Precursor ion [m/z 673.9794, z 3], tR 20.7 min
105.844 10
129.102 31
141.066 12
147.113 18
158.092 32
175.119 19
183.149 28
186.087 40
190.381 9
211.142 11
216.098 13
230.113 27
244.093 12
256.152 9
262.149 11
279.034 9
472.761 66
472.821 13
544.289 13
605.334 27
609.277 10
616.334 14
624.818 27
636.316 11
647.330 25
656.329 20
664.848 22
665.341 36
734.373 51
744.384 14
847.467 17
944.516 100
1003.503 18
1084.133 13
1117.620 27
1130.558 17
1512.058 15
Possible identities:
* NANEDSASTGEPIETK[GG]SR [0.90]
PTMs: a diglycine remnant of ubiquitin on K16 | Formula: C79H130N26O36 | Monoisotopic mass: 2018.9141 Da | Mass error: +1.1 ppm | Intensity explained: 48% | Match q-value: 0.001 | Neutral mass: 2018.916 Da | Order not shown by the fragments: N1-A2, N3-T9, G10-E11, T15-K16
Peak assignments: y1 (175.119), y2 (262.149), y4 (605.334), y5 (734.373), y6 (847.467), y7 (944.516), y7^2 (472.761), y9 (1130.558), b2 (186.087), a2 (158.092), internal-NE-28 (216.098), internal-NE (244.093)

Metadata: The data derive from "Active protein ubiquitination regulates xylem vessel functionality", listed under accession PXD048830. Organism(s): Arabidopsis thaliana. Experimental condition: material: seedling; treatment: dexamethasone (DEX); dose: 10 uM; time: 6 h; medium: Murashige and Skoog medium; extract: ubiquitin remnant (K-ε-GG) peptide immunoprecipitation. Protein cleavage by trypsin. The peptide ions were fragmented by HCD; the mass spectrometer was Q Exactive Plus.